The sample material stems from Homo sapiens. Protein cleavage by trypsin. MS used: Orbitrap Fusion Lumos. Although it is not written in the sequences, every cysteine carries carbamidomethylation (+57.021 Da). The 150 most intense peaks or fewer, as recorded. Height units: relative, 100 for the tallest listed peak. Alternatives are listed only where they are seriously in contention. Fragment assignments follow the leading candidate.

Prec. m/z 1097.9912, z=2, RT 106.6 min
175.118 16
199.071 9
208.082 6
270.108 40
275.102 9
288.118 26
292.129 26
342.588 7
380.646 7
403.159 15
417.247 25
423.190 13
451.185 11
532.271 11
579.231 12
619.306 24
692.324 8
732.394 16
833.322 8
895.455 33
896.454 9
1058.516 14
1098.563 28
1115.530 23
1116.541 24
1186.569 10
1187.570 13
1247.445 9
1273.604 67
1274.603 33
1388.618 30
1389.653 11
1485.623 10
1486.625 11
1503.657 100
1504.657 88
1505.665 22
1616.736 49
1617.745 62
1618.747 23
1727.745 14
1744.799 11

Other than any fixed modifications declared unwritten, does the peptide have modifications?
Yes, list deamidation on N7.

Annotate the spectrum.
1503.657 y13, 1504.657 y13 13C, 1273.604 y11, 1617.745 y14 13C, 1616.736 y14, 270.108 b3-H2O, 895.455 y7, 1274.603 y11 13C, 1388.618 y12, 288.118 b3, 292.129 int(YQ), 417.247 y3, 1116.541 y9 13C, 619.306 y5, 1115.530 y9, 1618.747 y14 13C2, 1505.665 y13 13C2, 732.394 y6, 175.118 y1, 1727.745 y15-NH3, 1058.516 y8, 1187.570 y10 13C, 423.190 a4, 579.231 b5, 532.271 y4, 1744.799 y15, 1486.625 y13-NH3, 451.185 b4, 1186.569 y10, 1485.623 y13-H2O, 896.454 y7 13C, 692.324 b6

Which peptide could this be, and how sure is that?
ASEYQLN[Deamidated]DSAGYYLSDLER
Estimated probability: 99%
Alternative assignments: none found

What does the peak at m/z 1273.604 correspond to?
m/z 1273.604 is labelled y11, which refers to the last 11 residues (SAGYYLSDLER), charge 1+.

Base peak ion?
Peak at m/z 1503.657, assigned y13: the last 13 residues (NDSAGYYLSDLER), charge 1+.

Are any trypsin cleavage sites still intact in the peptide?
There are none.